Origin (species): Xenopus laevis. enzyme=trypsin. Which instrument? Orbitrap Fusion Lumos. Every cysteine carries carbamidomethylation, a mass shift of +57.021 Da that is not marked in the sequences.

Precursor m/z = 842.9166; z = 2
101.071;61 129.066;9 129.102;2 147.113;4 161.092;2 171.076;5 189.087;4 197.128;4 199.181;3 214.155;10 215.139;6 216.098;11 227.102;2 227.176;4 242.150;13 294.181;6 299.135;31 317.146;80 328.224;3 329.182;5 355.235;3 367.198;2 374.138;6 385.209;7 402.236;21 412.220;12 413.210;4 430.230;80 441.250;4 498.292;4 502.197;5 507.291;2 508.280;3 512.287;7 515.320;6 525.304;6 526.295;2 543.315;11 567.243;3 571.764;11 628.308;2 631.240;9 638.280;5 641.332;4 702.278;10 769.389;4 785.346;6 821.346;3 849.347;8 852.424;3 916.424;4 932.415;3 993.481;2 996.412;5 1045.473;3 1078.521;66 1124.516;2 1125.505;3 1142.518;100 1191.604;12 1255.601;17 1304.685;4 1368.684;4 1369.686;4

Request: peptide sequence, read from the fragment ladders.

Precursor neutral mass is 1683.819 Da (m/z 842.9166, charge state 2+).

Here is the y series, read from the C-terminus and starting from water plus a proton (19.018):
y1 147.113: +128.095 = K
y2 294.181: +147.068 = F
y3 441.250: +147.069 = F
y4 512.287: +71.037 = A
y5 641.332: +129.045 = E
y6 769.389: +128.057 = Q
y7 916.424: +147.035 = M(+15.99)
y8 1045.473: +129.049 = E
y9 1142.518: +97.045 = P
y10 1255.601: +113.083 = L/I
y11 1368.684: +113.083 = L/I
Taking the last y ion from MH+ leaves 316.14 = a gap that may be C(+57.02) + R (this step gives no order)

b series (read from the N-terminus; start 1.007, a proton):
b2 189.087: +188.080 = a gap that may be G + M, or S + T (this step gives no order)
b3 317.146: +128.059 = Q
b4 430.230: +113.084 = L/I
b5 543.315: +113.085 = L/I

These singly charged ions give only part of the sequence: <gap 188.080>QLLPEM(ox)QEAFFK. Each L may be isoleucine.

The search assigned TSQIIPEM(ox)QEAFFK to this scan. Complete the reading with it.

TS accounts for the 188.080 gap (calc. 188.080).
Its calculated mass is 1683.818 Da, and the precursor gives 1683.819.

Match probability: 99%
Identified fragments: 101.07 Imm-Q | 129.10 y1-H2O | 147.11 y1 | 161.09 a2 | 171.08 b2-H2O | 189.09 b2 | 199.18 internal II-CO | 214.16 internal QI-CO | 216.10 internal SQ | 227.10 internal PE | 227.18 internal II | 242.15 internal QI | 294.18 y2 | 299.14 b3-H2O | 317.15 b3 | 329.18 internal SQI | 355.24 internal QII | 374.14 internal PEM(ox) | 402.24 a4 | 412.22 b4-H2O | 430.23 b4 | 441.25 y3 | 502.20 internal PEM(ox)Q | 512.29 y4 | 515.32 a5 | 525.30 b5-H2O | 543.32 b5 | 571.76 y9²⁺ | 628.31 y10²⁺ | 631.24 internal PEM(ox)QE | 641.33 y5 | 702.28 internal PEM(ox)QEA | 769.39 y6 | 852.42 y7-CH4SO | 916.42 y7 | 1045.47 y8 | 1078.52 y9-CH4SO | 1124.52 y9-H2O | 1142.52 y9 | 1191.60 y10-CH4SO | 1255.60 y10 | 1304.69 y11-CH4SO | 1368.68 y11 | 1369.69 y11+i